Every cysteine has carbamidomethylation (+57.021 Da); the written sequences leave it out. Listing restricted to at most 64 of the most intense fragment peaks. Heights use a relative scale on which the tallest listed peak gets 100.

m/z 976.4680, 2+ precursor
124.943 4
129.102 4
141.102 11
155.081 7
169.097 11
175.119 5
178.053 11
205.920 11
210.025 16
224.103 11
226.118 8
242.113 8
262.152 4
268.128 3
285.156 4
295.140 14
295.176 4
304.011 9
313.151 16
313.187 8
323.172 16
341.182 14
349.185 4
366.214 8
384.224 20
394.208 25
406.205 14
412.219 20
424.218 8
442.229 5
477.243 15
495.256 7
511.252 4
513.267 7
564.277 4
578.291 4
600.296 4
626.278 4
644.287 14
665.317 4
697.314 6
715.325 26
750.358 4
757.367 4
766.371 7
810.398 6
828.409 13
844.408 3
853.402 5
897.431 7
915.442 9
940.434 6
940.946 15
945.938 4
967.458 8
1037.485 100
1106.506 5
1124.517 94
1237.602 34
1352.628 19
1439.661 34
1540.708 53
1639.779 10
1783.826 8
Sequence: APGSVTSDISPSSTSTAGSSR
Estimated probability: 99%
Modified residues: none | Elemental formula: C77H130N24O35 | Calculated mass: 1950.9130 Da | Error: +4.3 ppm | Explained intensity: 83% | Backbone bonds with an ion: 20 of 20 | Taxon: Homo sapiens | Observed mass: 1950.921 Da | Residues the ladder does not order: none
Fragment annotation: 141.102 is a2 | 155.081 is PG internal | 169.097 is b2 | 175.119 is y1 | 224.103 is PGS-18 internal | 226.118 is b3 | 242.113 is PGS internal | 262.152 is y2 | 285.156 is a4 | 295.140 is b4-18 | 313.151 is b4 | 341.182 is PGSV internal | 349.185 is y3 | 384.224 is a5 | 394.208 is b5-18 | 406.205 is y4 | 412.219 is b5 | 442.229 is PGSVT internal | 477.243 is y5 | 495.256 is b6-18 | 513.267 is b6 | 578.291 is y6 | 600.296 is b7 | 665.317 is y7 | 697.314 is b8-18 | 715.325 is b8 | 766.371 is y8 | 810.398 is b9-18 | 828.409 is b9 | 853.402 is y9 | 897.431 is b10-18 | 915.442 is b10 | 940.434 is y10 | 940.946 is y20^2 | 967.458 is precursor-18^2 | 1037.485 is y11 | 1106.506 is y12-18 | 1124.517 is y12 | 1237.602 is y13 | 1352.628 is y14 | 1439.661 is y15 | 1540.708 is y16 | 1639.779 is y17 | 1783.826 is y19

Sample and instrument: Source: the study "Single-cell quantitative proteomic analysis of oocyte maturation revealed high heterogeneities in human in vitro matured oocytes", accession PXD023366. Sample source (organism): Homo sapiens. The sample: material: oocyte (single cell); time: germinal vesicle stage; treatment: none (immature). The peptides come from proteins digested with trypsin. The measurements used Q Exactive HF as the mass spectrometer and HCD for fragmentation.